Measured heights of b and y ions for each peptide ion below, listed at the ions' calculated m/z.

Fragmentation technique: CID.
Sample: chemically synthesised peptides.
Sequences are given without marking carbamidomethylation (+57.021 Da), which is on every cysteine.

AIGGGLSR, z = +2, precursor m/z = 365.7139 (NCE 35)
(175.119, 1) [y1] / (185.128, 30) [b2] / (216.632, 1) [y4++] / (242.150, 3) [b3] / (245.143, 1) [y5++] / (262.151, 2) [y2] / (273.653, 2) [y6++] / (299.171, 1) [b4] / (330.195, 3) [y7++] / (375.235, 1) [y3]
(432.257, 3) [y4] / (469.277, 2) [b6] / (489.278, 5) [y5] / (546.299, 100) [y6] / (556.309, 1) [b7] / (659.383, 1) [y7]

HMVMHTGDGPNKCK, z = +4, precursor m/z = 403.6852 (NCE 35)
(147.113, 2) [y1] / (154.075, 1) [y2++] / (184.591, 1) [b3++] / (216.116, 1) [y5+++] / (218.123, 1) [y3++] / (235.123, 1) [y6+++] / (246.446, 1) [b6+++] / (250.111, 1) [b4++] / (269.107, 9) [b2] / (273.466, 1) [y7+++]
(275.144, 1) [y4++] / (292.473, 1) [y8+++] / (307.143, 8) [y2] / (318.641, 13) [b5++] / (322.802, 1) [b9+++] / (323.671, 7) [y5++] / (326.155, 12) [y9+++] / (352.181, 100) [y6++] / (355.153, 1) [b10+++] / (368.175, 7) [b3]
(369.165, 10) [b6++] / (371.842, 8) [y10+++] / (393.167, 9) [b11+++] / (397.675, 2) [b7++] / (409.695, 2) [y7++] / (415.522, 1) [y11+++] / (435.238, 5) [y3] / (438.206, 9) [y8++] / (448.545, 5) [y12+++] / (455.189, 56) [b8++]
(483.700, 17) [b9++] / (488.729, 29) [y9++] / (489.209, 39) [b13+++] / (492.225, 12) [y13+++] / (499.216, 11) [b4] / (532.226, 5) [b10++] / (549.281, 7) [y4] / (557.259, 7) [y10++] / (589.247, 2) [b11++] / (636.274, 3) [b5]
(646.334, 1) [y5] / (653.295, 1) [b12++] / (672.313, 1) [y12++] / (703.356, 1) [y6] / (794.344, 1) [b7] / (818.383, 1) [y7] / (875.404, 1) [y8] / (909.371, 1) [b8] / (966.392, 1) [b9] / (976.452, 1) [y9]

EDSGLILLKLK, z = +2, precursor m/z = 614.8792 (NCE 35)
(245.077, 2) [b2] / (260.197, 11) [y2] / (332.109, 1) [b3] / (364.276, 1) [y6++] / (388.292, 17) [y3] / (389.130, 4) [b4] / (420.818, 3) [y7++] / (449.328, 2) [y8++] / (485.284, 5) [b9++] / (492.844, 100) [y9++]
(501.376, 22) [y4] / (502.214, 17) [b5] / (541.826, 3) [b10++] / (550.358, 19) [y10++] / (615.298, 1) [b6] / (727.544, 49) [y6] / (728.383, 25) [b7] / (840.628, 7) [y7] / (841.467, 12) [b8] / (897.650, 10) [y8]
(969.562, 4) [b9] / (984.682, 11) [y9] / (1082.646, 13) [b10] / (1099.708, 1) [y10]

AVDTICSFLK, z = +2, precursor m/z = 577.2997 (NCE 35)
(171.113, 8) [b2] / (260.197, 4) [y2] / (286.140, 10) [b3] / (384.210, 2) [y6++] / (387.187, 15) [b4] / (407.265, 7) [y3] / (434.733, 1) [y7++] / (492.247, 12) [y8++] / (494.297, 20) [y4] / (500.271, 30) [b5]
(541.781, 6) [y9++] / (654.328, 90) [y5] / (660.302, 9) [b6] / (747.334, 3) [b7] / (767.412, 25) [y6] / (868.460, 23) [y7] / (894.403, 5) [b8] / (983.487, 100) [y8] / (1007.487, 18) [b9]

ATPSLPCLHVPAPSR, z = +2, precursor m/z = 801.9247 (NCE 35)
(262.151, 1) [y2] / (270.145, 1) [b3] / (357.177, 1) [b4] / (359.204, 3) [y3] / (382.214, 1) [y7++] / (430.241, 4) [y4] / (438.756, 2) [y8++] / (470.261, 3) [b5] / (489.247, 2) [b9++] / (518.771, 3) [y9++]
(527.294, 31) [y5] / (538.781, 3) [b10++] / (567.298, 15) [y10++] / (567.314, 15) [b6] / (587.308, 2) [b11++] / (623.840, 4) [y11++] / (626.362, 10) [y6] / (667.356, 4) [y12++] / (671.353, 13) [b13++] / (715.882, 100) [y13++]
(727.344, 12) [b7] / (763.421, 12) [y7] / (766.406, 11) [y14++] / (840.428, 2) [b8] / (876.505, 5) [y8] / (977.487, 9) [b9] / (1036.536, 2) [y9] / (1076.556, 23) [b10] / (1133.588, 51) [y10] / (1173.609, 2) [b11]
(1244.646, 4) [b12] / (1246.672, 4) [y11] / (1333.704, 1) [y12] / (1341.698, 2) [b13] / (1428.730, 2) [b14] / (1430.757, 1) [y13]

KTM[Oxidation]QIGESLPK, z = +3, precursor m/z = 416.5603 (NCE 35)
(147.113, 3) [y1] / (189.096, 3) [b3++] / (222.644, 1) [y4++] / (230.150, 1) [b2] / (244.166, 11) [y2] / (253.126, 7) [b4++] / (287.166, 17) [y5++] / (309.668, 47) [b5++] / (315.676, 16) [y6++] / (338.178, 22) [b6++]
(357.250, 5) [y3] / (372.219, 9) [y7++] / (377.185, 4) [b3] / (402.700, 18) [b7++] / (436.248, 3) [y8++] / (444.282, 20) [y4] / (446.216, 6) [b8++] / (502.758, 9) [b9++] / (505.244, 37) [b4] / (551.284, 4) [b10++]
(560.289, 2) [y10++] / (573.324, 19) [y5] / (618.328, 15) [b5] / (630.346, 100) [y6] / (675.349, 4) [b6] / (743.430, 3) [y7] / (804.392, 1) [b7] / (891.424, 1) [b8]

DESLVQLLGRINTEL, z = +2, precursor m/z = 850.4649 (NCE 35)
(245.077, 3) [b2] / (261.145, 14) [y2] / (332.109, 4) [b3] / (362.192, 2) [y3] / (445.193, 5) [b4] / (458.267, 3) [y8++] / (476.235, 5) [y4] / (544.261, 5) [b5] / (556.309, 5) [b10++] / (589.319, 4) [y5]
(628.372, 7) [y11++] / (669.872, 14) [b12++] / (672.320, 44) [b6] / (720.396, 59) [b13++] / (745.420, 20) [y6] / (785.404, 100) [b7] / (792.951, 3) [y14++] / (802.442, 31) [y7] / (898.488, 18) [b8] / (915.526, 6) [y8]
(955.509, 15) [b9] / (1028.610, 8) [y9] / (1111.611, 15) [b10] / (1156.668, 5) [y10] / (1224.695, 39) [b11] / (1338.738, 11) [b12] / (1368.821, 8) [y12] / (1439.785, 20) [b13] / (1455.853, 10) [y13]

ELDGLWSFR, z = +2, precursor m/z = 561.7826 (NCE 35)
(175.119, 2) [y1] / (243.134, 3) [b2] / (298.153, 1) [y4++] / (322.187, 13) [y2] / (354.695, 1) [y5++] / (358.161, 1) [b3] / (383.206, 1) [y6++] / (409.219, 64) [y3] / (415.182, 2) [b4] / (440.719, 5) [y7++]
(497.261, 1) [y8++] / (528.266, 10) [b5] / (595.299, 100) [y4] / (708.383, 5) [y5] / (714.346, 5) [b6] / (765.404, 11) [y6] / (801.378, 1) [b7] / (880.431, 17) [y7] / (948.446, 1) [b8] / (993.515, 1) [y8]

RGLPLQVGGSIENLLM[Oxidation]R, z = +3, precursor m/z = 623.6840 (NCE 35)
(175.119, 1) [y1] / (212.637, 1) [b4++] / (214.130, 2) [b2] / (269.179, 5) [b5++] / (322.154, 32) [y2] / (327.214, 9) [b3] / (331.686, 3) [y5++] / (333.208, 14) [b6++] / (382.742, 25) [b7++] / (396.208, 9) [y6++]
(411.253, 30) [b8++] / (424.267, 2) [b4] / (435.238, 54) [y3] / (439.764, 20) [b9++] / (452.750, 13) [y7++] / (483.280, 28) [b10++] / (496.266, 6) [y8++] / (524.776, 14) [y9++] / (537.351, 12) [b5] / (539.822, 20) [b11++]
(548.323, 16) [y4] / (553.287, 20) [y10++] / (602.821, 43) [y11++] / (604.343, 84) [b12++] / (661.365, 14) [b13++] / (662.365, 75) [y5] / (665.409, 43) [b6] / (717.907, 100) [b14++] / (723.393, 1) [y13++] / (764.478, 24) [b7]
(771.919, 4) [y14++] / (774.449, 69) [b15++] / (791.408, 94) [y6] / (821.499, 15) [b8] / (828.461, 2) [y15++] / (847.967, 72) [b16++] / (878.521, 12) [b9] / (904.492, 15) [y7] / (965.553, 14) [b10] / (991.524, 5) [y8]
(1048.546, 12) [y9] / (1078.637, 7) [b11] / (1105.567, 13) [y10] / (1204.635, 3) [y11] / (1207.679, 1) [b12] / (1321.722, 1) [b13] / (1547.890, 1) [b15]

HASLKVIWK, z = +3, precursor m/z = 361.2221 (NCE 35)
(147.113, 15) [y1] / (167.100, 1) [y2++] / (205.113, 3) [b4++] / (209.103, 26) [b2] / (223.642, 2) [y3++] / (269.161, 10) [b5++] / (273.176, 57) [y4++] / (296.135, 18) [b3] / (318.695, 68) [b6++] / (333.192, 59) [y2]
(337.223, 13) [y5++] / (375.237, 13) [b7++] / (409.219, 55) [b4] / (437.281, 11) [y7++] / (446.276, 100) [y3] / (468.277, 28) [b8++] / (472.800, 26) [y8++] / (537.314, 54) [b5] / (545.345, 89) [y4] / (636.383, 3) [b6]
(673.440, 2) [y5] / (749.467, 3) [b7] / (786.524, 1) [y6] / (873.556, 1) [y7]